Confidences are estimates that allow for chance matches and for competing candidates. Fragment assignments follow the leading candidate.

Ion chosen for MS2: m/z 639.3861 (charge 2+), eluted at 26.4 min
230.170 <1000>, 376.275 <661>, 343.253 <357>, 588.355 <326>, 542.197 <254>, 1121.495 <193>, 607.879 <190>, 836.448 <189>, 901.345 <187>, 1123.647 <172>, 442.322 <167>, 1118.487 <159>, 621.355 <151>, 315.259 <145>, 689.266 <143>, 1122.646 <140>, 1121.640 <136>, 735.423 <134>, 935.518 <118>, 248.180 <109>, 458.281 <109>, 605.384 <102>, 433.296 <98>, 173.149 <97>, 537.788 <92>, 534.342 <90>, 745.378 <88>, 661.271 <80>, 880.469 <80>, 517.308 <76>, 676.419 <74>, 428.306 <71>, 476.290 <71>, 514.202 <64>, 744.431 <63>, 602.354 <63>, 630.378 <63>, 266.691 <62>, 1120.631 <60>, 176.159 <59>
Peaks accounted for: {"cleaved tag": 230.170, "a1": 315.259, "b1": 343.253, "y1": 376.275, "y2": 433.296, "b2": 442.322, "y3": 534.342, "y4-NH3": 588.355, "b3": 602.354, "y4": 605.384, "prec-H2O++": 630.378, "y5": 676.419, "b5": 744.431, "y6": 836.448, "y7": 935.518}
Candidate sequences:
* (tmt)-LVC(cam)AATGK(tmt) - 0.99
Modified residues: a TMT 6/10/11-plex tag on the N-terminus, carbamidomethylation on C3 and a TMT 6/10/11-plex tag on K8
Chemical formula: C50[13C]8H102N12[15N]2O15S
Theoretical neutral mass: 1276.7579 Da
Intensity explained: 54%
Backbone bonds with an ion: 7 of 7
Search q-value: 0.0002

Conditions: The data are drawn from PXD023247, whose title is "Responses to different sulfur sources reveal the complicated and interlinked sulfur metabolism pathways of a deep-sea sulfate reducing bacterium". In terms of species, the sample is from Oceanidesulfovibrio marinus. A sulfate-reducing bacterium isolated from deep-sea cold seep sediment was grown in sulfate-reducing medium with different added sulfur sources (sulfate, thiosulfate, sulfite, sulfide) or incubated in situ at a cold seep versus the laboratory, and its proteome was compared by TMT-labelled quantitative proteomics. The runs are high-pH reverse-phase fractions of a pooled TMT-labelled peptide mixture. The sample: run type: fraction series; strain: CS1; material: cells. For digestion, trypsin was used. Instrument: Q Exactive Plus (fragmentation by HCD).